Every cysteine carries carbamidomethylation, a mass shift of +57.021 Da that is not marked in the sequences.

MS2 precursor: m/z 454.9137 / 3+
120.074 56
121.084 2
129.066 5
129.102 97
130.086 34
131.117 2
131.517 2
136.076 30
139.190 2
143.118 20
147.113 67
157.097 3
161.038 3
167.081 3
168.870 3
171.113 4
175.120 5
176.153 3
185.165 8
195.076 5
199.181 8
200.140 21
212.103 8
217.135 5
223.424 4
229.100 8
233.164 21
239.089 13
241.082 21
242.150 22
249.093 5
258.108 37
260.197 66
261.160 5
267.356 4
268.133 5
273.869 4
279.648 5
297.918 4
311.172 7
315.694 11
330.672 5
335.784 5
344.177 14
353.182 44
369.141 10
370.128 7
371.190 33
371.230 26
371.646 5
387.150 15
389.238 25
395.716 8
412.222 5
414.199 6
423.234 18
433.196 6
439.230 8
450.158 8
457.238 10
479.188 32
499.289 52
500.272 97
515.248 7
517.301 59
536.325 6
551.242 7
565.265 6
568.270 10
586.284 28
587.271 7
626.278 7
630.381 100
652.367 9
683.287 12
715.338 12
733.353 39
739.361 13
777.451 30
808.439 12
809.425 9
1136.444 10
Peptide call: AKQEEFLQEIK
Reliability: confident, 99%
Chemical formula: C61H99N15O20
Error: +0.1 ppm
Matched intensity: 68%
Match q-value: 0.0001
From protein: DnaJ protein, putative (PF3D7_1143200, Q8IHT4)
Protein positions: 281-291
Organism: Plasmodium falciparum
Neutral mass: 1361.719 Da
Interpreted peaks:
- 129.102: y1-18
- 130.086: y1-17
- 147.113: y1
- 200.140: b2
- 233.164: internal FL-28
- 242.150: internal LQ
- 258.108: internal QE
- 260.197: y2
- 261.160: internal FL
- 311.172: b3-17
- 315.694: y5^2
- 353.182: internal LQE-18
- 369.141: internal QEE-18
- 371.190: internal LQE
- 371.230: y3-18
- 387.150: internal QEE
- 389.238: y3
- 439.230: b4-18
- 457.238: b4
- 499.289: y4-18
- 500.272: y4-17
- 515.248: internal KQEE
- 517.301: y4
- 568.270: b5-18
- 586.284: b5
- 630.381: y5
- 715.338: b6-18
- 733.353: b6
- 777.451: y6

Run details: Sample from Plasmodium falciparum 3D7. Sample details: strain: 3D7; material: schizont-stage parasites (saponin-lysed infected erythrocytes); treatment: vehicle (DMSO); time: 11 hours labelling, 34 to 45 hours post-invasion; medium: RPMI 1640 with Albumax II; extract: YnMyr-labelled proteins, neutravidin enriched. Proteins were cut into peptides with trypsin. The data come from Q Exactive.